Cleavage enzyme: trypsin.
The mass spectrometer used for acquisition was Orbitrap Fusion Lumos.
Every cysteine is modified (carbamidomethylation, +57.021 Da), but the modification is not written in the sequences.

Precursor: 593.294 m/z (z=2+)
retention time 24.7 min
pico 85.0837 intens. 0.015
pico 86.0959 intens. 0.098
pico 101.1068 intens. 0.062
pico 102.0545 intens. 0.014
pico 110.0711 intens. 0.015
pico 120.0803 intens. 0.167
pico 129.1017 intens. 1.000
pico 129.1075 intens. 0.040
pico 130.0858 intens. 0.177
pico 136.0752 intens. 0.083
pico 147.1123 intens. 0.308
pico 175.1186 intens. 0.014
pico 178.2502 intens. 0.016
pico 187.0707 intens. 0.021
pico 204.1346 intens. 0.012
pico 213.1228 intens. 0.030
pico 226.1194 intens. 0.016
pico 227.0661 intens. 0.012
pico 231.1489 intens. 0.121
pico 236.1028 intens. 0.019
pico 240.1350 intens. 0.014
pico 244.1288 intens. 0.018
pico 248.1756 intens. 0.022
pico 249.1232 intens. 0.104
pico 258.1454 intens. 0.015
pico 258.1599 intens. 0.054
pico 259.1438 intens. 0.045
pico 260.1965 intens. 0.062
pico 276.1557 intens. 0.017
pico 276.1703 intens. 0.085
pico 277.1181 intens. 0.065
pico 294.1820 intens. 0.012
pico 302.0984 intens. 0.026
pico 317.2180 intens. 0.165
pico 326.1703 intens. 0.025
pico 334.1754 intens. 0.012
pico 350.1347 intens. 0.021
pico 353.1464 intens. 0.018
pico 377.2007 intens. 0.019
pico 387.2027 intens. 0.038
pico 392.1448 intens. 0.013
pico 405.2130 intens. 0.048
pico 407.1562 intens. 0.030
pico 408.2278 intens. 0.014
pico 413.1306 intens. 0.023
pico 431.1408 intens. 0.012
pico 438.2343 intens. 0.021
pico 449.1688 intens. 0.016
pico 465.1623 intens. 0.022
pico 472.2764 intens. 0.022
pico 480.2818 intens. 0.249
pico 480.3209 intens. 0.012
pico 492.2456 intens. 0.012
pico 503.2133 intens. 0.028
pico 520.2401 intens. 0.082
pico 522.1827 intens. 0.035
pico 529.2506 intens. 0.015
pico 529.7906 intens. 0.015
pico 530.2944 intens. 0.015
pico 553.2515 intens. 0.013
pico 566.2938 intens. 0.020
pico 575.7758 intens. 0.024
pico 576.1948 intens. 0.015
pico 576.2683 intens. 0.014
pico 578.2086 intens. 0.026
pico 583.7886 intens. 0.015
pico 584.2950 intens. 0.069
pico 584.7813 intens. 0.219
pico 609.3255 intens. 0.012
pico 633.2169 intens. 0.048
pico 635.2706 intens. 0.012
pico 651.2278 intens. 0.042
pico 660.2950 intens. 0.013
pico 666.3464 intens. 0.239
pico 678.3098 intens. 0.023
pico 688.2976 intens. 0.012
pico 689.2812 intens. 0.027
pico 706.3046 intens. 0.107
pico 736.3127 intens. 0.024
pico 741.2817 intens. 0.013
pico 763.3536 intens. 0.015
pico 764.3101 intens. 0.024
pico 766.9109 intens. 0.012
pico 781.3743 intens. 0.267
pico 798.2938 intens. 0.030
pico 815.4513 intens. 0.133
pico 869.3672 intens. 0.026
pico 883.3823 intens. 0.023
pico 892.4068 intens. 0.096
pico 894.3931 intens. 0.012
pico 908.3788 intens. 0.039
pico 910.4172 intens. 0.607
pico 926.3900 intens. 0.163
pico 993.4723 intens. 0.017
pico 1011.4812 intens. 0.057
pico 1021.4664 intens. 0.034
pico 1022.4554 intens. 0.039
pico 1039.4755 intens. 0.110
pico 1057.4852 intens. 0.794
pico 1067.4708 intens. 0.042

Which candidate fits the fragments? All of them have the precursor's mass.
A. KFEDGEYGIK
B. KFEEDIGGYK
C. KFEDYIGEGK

Result: A, KFEDGEYGIK.

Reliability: 0.99
Fragment matches: {"86.0959": "L/I immonium", "101.1068": "a1", "102.0545": "E immonium", "120.0803": "F immonium", "129.1017": "y1-H2O", "130.0858": "y1-NH3", "136.0752": "Y immonium", "147.1123": "y1", "187.0707": "internal GE", "248.1756": "a2", "249.1232": "internal FE-CO", "258.1599": "b2-H2O", "259.1438": "b2-NH3", "260.1965": "y2", "276.1703": "b2", "277.1181": "internal FE", "302.0984": "internal EDG", "317.2180": "y3", "334.1754": "internal YGI", "350.1347": "internal GEY", "387.2027": "b3-H2O", "392.1448": "internal FED", "405.2130": "b3", "407.1562": "internal GEYG", "431.1408": "internal EDGE", "449.1688": "internal FEDG", "465.1623": "internal DGEY", "480.2818": "y4", "492.2456": "a4", "503.2133": "b4-NH3", "520.2401": "b4", "529.2506": "y9^2+", "584.7813": "p-NH3^2+", "609.3255": "y5", "666.3464": "y6", "678.3098": "a6", "688.2976": "b6-H2O", "689.2812": "b6-NH3", "706.3046": "b6", "781.3743": "y7", "869.3672": "b7", "892.4068": "y8-H2O", "908.3788": "b8-H2O", "910.4172": "y8", "926.3900": "b8", "1011.4812": "a9", "1021.4664": "b9-H2O", "1022.4554": "b9-NH3", "1039.4755": "b9", "1057.4852": "y9"}